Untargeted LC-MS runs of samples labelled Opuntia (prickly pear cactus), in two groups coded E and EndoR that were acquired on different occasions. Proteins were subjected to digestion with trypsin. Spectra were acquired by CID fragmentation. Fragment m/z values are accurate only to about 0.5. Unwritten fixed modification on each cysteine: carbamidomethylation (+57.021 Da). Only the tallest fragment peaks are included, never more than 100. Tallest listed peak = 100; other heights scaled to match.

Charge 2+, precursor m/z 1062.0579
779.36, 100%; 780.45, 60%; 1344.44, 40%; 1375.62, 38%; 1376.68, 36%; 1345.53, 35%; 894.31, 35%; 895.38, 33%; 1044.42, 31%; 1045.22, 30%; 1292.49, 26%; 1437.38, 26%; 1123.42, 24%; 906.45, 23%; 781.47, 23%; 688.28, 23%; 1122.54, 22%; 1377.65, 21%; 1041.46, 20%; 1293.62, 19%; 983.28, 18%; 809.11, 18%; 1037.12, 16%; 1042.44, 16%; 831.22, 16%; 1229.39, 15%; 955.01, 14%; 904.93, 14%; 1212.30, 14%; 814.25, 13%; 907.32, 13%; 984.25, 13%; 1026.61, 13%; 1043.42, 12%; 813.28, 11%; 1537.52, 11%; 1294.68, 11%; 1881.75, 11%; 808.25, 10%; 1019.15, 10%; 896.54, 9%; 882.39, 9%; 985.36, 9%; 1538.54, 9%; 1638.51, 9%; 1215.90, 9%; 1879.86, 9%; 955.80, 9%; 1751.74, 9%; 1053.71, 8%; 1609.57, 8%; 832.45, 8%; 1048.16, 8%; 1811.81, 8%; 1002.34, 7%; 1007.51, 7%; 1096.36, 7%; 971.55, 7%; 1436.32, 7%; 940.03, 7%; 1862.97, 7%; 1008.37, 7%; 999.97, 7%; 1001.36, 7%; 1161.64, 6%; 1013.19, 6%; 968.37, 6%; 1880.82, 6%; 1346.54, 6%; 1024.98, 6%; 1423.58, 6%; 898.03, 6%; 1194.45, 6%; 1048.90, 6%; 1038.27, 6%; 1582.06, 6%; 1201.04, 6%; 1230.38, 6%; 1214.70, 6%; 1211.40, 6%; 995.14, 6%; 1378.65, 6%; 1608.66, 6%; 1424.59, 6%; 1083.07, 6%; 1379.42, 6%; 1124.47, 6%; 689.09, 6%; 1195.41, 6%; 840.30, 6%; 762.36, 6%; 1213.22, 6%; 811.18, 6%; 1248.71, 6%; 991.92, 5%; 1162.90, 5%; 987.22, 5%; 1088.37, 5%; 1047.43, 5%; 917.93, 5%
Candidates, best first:
* TIAGTAANMGIDIDPPVLEPK | 0.99
Modifications: none; Formula: C93H155N23O31S; Precursor mass error: +1.5 ppm; Matched intensity: 38%; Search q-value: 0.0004; Neutral mass: 2122.101 Da; Residues the ladder does not order: T1-I2, A3-T5, N8-M9, G10-I11, P15-E19, P20-K21
Ion assignments:
y7	779.36
y7 isotope	780.45
b14	1344.44
b14 isotope	1345.53
y8	894.31
y12	1292.49
y10	1122.54
y12 isotope	1293.62
b11-H2O	983.28
b9	831.22
b13	1229.39
y19++	955.01
b9-NH3	814.25
b11-H2O isotope	984.25
b9-H2O	813.28
y14	1537.52
b19	1879.86
y9	1007.51
b11	1001.36
b19 isotope	1880.82
b13 isotope	1230.38
b13-H2O	1211.40
y15	1608.66
y16++	840.30
y7-NH3	762.36
a12	1088.37